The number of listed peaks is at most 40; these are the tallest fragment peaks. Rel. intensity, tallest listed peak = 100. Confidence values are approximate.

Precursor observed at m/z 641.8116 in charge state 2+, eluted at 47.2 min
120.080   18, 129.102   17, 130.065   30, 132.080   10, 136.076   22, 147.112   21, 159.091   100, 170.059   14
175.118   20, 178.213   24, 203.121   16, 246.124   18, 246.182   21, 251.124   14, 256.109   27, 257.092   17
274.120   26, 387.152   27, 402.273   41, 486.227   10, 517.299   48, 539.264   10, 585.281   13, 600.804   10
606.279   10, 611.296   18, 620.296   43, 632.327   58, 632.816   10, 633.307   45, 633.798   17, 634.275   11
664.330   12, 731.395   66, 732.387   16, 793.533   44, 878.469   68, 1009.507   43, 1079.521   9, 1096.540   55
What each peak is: 147.11: y1, 246.18: y2, 402.27: y4, 517.30: y5, 632.33: y6, 731.40: y7, 878.47: y8, 1009.51: y9, 1096.54: y10, 274.12: b2, 129.10: y1-H2O, 256.11: b2-H2O, 387.15: b3-H2O, 246.12: a2, 120.08: Imm-F, 159.09: Imm-W
Peptide candidates:
- WSMFVDDGVVK, high
Mods: none
Molecular formula: C59H87N13O17S
Calculated mass: 1281.6064 Da
Precursor mass error: +1.8 ppm
Bonds covered: 9 of 10
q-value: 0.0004
Protein match: PrxR (A0A0A7U1B7)
Location: 129-139
Precursor neutral mass: 1281.609 Da
Order not fixed by the main ion series: G8-V9

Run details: In terms of species, the sample is from Pyropia haitanensis. Sample details: material: thalli; treatment: desiccation to 5% relative water content. Proteolysis was carried out with trypsin. Acquisition details: instrument Orbitrap Fusion Lumos, fragmentation HCD.